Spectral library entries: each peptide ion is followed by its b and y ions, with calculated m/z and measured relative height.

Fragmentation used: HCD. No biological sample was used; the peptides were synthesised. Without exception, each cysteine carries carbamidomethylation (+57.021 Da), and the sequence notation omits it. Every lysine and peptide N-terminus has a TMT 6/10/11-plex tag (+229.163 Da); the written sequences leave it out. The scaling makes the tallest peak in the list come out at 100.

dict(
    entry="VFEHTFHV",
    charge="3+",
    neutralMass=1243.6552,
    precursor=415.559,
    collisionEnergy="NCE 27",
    data=[(118.086, 32.0, "y1"), (255.145, 45.0, "y2"), (320.664, 28.0, "y5^2+"), (329.239, 31.0, "b1"), (371.708, 63.0, "b4^2+"), (385.185, 1.0, "y6^2+"), (402.214, 17.0, "y3"), (422.232, 76.0, "b5^2+"), (458.719, 4.0, "y7^2+"), (476.307, 53.0, "b2"), (495.766, 27.0, "b6^2+"), (503.261, 39.0, "y4"), (564.295, 37.0, "b7^2+"), (605.350, 100.0, "b3"), (640.320, 13.0, "y5"), (742.409, 7.0, "b4"), (769.363, 1.0, "y6"), (843.456, 10.0, "b5"), (916.431, 1.0, "y7"), (990.525, 17.0, "b6")]
)

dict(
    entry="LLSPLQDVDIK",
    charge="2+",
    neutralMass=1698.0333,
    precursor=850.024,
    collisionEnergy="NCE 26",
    data=[(343.254, 45.0, "b1"), (376.276, 31.0, "y1"), (456.338, 51.0, "b2"), (489.360, 100.0, "y2"), (543.370, 71.0, "b3"), (578.842, 6.0, "y8^2+"), (604.387, 12.0, "y3"), (622.358, 3.0, "y9^2+"), (678.900, 1.0, "y10^2+"), (703.455, 31.0, "y4"), (753.507, 7.0, "b5"), (818.482, 11.0, "y5"), (881.566, 6.0, "b6"), (946.541, 5.0, "y6"), (996.593, 19.0, "b7"), (1059.625, 2.0, "y7"), (1095.661, 5.0, "b8"), (1156.677, 28.0, "y8"), (1210.688, 33.0, "b9"), (1243.710, 17.0, "y9"), (1323.772, 6.0, "b10"), (1356.794, 11.0, "y10")]
)

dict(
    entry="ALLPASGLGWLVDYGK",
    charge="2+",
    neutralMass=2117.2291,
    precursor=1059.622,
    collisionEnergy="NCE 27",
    data=[(301.207, 9.0, "b1"), (376.276, 5.0, "y1"), (414.291, 28.0, "b2"), (433.297, 8.0, "y2"), (527.375, 100.0, "b3"), (596.361, 34.0, "y3"), (624.428, 2.0, "b4"), (695.465, 5.0, "b5"), (711.387, 11.0, "y4"), (712.393, 3.0, "y11^2+"), (782.497, 6.0, "b6"), (796.438, 9.0, "y13^2+"), (810.456, 6.0, "y5"), (839.519, 2.0, "b7"), (852.980, 3.0, "y14^2+"), (909.522, 1.0, "y15^2+"), (923.540, 6.0, "y6"), (952.603, 8.0, "b8"), (1009.624, 3.0, "b9"), (1109.619, 2.0, "y7"), (1166.641, 7.0, "y8"), (1195.704, 3.0, "b10"), (1279.725, 1.0, "y9"), (1308.788, 2.0, "b11"), (1336.746, 3.0, "y10"), (1407.856, 3.0, "b12"), (1423.778, 2.0, "y11"), (1522.883, 5.0, "b13"), (1591.868, 18.0, "y13"), (1704.952, 1.0, "y14")]
)

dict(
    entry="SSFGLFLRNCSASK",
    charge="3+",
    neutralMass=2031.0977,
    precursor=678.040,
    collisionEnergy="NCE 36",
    data=[(317.202, 29.0, "b1"), (376.276, 100.0, "y1"), (404.234, 19.4, "b2"), (463.308, 38.7, "y2"), (526.279, 6.5, "y7^2+"), (534.345, 32.3, "y3"), (551.303, 16.1, "b3"), (569.335, 25.8, "b8^2+"), (582.821, 9.7, "y8^2+"), (608.324, 38.7, "b4"), (621.377, 41.9, "y4"), (626.356, 12.9, "b9^2+"), (706.371, 6.5, "b10^2+"), (712.898, 3.2, "y10^2+"), (721.408, 80.7, "b5"), (741.408, 19.4, "y11^2+"), (749.887, 6.5, "b11^2+"), (781.408, 25.8, "y5"), (785.406, 6.5, "b12^2+"), (814.943, 29.0, "y12^2+"), (828.922, 16.1, "b13^2+"), (858.459, 38.7, "y13^2+"), (868.477, 67.7, "b6"), (895.451, 45.2, "y6"), (981.561, 19.4, "b7"), (1251.705, 3.2, "b9")]
)

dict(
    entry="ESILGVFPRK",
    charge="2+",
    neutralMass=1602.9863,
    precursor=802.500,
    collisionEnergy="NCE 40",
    data=[(359.213, 82.0, "b1"), (376.276, 83.0, "y1"), (446.245, 100.0, "b2"), (466.798, 1.0, "y6^2+"), (523.340, 2.0, "y7^2+"), (559.329, 60.0, "b3"), (614.866, 4.0, "b9^2+"), (623.398, 4.0, "y9^2+"), (629.430, 24.0, "y3"), (672.413, 36.0, "b4"), (729.434, 57.0, "b5"), (776.498, 12.0, "y4"), (828.503, 38.0, "b6"), (875.566, 4.0, "y5"), (932.588, 29.0, "y6"), (975.571, 18.0, "b7"), (1045.672, 23.0, "y7"), (1072.624, 7.0, "b8"), (1158.756, 6.0, "y8"), (1245.788, 13.0, "y9")]
)